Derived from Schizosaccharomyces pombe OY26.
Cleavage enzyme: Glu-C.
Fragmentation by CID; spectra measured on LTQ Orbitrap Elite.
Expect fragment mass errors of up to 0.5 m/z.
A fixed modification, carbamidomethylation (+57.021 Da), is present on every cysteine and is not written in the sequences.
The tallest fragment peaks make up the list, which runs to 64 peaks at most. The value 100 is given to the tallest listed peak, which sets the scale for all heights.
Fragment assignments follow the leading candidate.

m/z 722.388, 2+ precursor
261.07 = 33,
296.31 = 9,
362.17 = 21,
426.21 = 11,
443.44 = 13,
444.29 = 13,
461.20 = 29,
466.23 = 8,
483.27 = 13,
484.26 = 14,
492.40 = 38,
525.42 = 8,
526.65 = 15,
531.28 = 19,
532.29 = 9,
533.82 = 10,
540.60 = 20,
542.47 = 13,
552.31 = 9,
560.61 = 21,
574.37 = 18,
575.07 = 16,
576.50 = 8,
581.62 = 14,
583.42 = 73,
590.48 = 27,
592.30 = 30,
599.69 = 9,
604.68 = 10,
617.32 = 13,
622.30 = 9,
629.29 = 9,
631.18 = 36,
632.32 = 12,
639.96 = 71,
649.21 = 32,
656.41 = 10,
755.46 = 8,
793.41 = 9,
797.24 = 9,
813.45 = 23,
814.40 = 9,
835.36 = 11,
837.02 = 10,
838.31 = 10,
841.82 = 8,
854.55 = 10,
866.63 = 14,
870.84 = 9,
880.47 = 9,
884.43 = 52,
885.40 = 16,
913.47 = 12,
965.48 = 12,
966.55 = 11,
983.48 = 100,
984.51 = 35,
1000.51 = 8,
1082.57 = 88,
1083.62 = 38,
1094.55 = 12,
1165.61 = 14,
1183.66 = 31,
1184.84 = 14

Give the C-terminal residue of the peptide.
Glutamate, written E.

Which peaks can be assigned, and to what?
983.48 b10, 1082.57 b11, 884.43 b9, 492.40 b10 2+, 1083.62 b11 iso1, 631.18 y6, 984.51 b10 iso1, 261.07 y2, 1183.66 b12, 592.30 b12 2+, 461.20 y4, 813.45 b8, 362.17 y3, 531.28 b5, 885.40 b9 iso1, 1165.61 b12-H2O, 1184.84 b12 iso1, 444.29 b4, 913.47 y9, 632.32 y6 iso1, 965.48 b10-H2O, 426.21 b4-H2O, 814.40 b8 iso1, 1000.51 y10

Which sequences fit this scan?
  LDSKSPNAAVVTLE (prob. 99%)